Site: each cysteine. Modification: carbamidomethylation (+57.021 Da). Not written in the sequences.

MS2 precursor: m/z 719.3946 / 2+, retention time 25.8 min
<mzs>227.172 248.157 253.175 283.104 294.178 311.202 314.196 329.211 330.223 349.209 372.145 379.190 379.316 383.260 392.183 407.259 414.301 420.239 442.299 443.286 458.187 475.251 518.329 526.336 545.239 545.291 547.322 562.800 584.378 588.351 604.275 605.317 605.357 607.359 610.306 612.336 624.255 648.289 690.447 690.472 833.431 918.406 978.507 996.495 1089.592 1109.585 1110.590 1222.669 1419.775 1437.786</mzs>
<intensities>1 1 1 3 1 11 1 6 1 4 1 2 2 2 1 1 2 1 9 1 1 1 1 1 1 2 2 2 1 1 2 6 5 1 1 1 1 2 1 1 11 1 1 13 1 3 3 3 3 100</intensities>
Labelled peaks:
248.157 → y2
349.209 → y3
420.239 → y4
605.317 → y6
833.431 → y8
996.495 → y9
1109.585 → y10
1222.669 → y11
329.211 → b3
442.299 → b4
605.357 → b5
1089.592 → b10
545.291 → b10^2
978.507 → y9-18
311.202 → b3-18
588.351 → b5-17
414.301 → a4
1437.786 → prec
518.329 → int KLIY
1110.590 → y10 M+1
First choice: SKLIYLDNAATTK
Assignment confidence: confident, 99%
PTMs: none
Formula: C64H108N16O21
Precursor error: -8.9 ppm
Explained intensity: 81%
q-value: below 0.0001
Order not shown by the fragments: S1-K2, L6-D7, N8-A9, T12-K13

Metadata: Proteins were subjected to digestion with trypsin.